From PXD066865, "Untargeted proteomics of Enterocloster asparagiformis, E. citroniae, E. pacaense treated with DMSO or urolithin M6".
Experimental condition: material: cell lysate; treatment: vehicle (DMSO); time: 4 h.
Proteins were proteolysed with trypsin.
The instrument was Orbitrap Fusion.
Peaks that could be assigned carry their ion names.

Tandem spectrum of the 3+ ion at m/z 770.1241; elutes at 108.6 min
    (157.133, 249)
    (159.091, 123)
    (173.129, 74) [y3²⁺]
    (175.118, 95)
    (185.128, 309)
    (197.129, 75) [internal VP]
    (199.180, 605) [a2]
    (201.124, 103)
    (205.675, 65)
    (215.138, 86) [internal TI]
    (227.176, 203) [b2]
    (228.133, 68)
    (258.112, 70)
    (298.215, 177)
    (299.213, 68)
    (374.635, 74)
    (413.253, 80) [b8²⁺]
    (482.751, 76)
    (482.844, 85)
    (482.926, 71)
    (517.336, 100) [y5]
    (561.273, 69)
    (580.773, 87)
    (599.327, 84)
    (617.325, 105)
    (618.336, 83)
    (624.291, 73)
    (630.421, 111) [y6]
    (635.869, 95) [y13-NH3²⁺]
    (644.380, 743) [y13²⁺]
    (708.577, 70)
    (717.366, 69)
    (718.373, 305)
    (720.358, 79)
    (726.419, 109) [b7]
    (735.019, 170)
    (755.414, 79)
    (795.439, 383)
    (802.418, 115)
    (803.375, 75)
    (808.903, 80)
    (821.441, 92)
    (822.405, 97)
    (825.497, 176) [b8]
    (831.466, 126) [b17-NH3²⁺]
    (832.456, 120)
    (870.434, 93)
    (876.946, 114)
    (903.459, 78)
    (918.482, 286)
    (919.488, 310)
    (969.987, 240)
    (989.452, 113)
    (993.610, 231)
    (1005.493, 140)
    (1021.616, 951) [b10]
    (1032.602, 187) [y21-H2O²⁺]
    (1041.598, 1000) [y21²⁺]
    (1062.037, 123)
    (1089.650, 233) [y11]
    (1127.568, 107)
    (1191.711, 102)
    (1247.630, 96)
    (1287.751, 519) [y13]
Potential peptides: {"LIGSAQRVPVPTGSTTILTAVVK": "90%"}
Modified residues: none
Calculated mass: 2307.3526 Da
Explained intensity: 48%
Neutral mass: 2307.350 Da